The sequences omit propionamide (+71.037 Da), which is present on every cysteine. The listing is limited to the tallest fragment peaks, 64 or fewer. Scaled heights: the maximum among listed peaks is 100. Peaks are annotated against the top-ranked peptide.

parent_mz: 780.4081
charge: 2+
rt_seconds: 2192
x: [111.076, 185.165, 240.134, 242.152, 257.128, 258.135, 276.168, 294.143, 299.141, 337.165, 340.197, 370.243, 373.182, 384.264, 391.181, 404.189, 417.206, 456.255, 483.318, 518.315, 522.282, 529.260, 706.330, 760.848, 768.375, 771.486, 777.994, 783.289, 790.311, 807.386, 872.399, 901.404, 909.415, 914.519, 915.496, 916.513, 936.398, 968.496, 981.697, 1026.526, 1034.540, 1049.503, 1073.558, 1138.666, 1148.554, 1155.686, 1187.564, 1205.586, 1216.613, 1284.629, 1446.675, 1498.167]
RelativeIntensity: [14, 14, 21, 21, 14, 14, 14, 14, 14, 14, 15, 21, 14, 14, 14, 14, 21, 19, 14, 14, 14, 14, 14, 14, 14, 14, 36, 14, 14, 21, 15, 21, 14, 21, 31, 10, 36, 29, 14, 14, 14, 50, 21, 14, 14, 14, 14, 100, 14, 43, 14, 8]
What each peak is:
1205.586	y10+
1049.503	y8+
936.398	y7+
242.152	b3+
391.181	y3+
1148.554	y9+
1187.564	y10-H2O+
Best candidate: AGLLGVLEEMRDEK (90%)
Chemical formula: C66H114N18O23S | Error: -0.5 ppm | Matched intensity: 25% | Observed mass: 1558.802 Da

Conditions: Sample source (organism): Dicentrarchus labrax. Sample details: run type: pooled QC. The digestion used trypsin. What were the spectra measured on? TripleTOF 5600.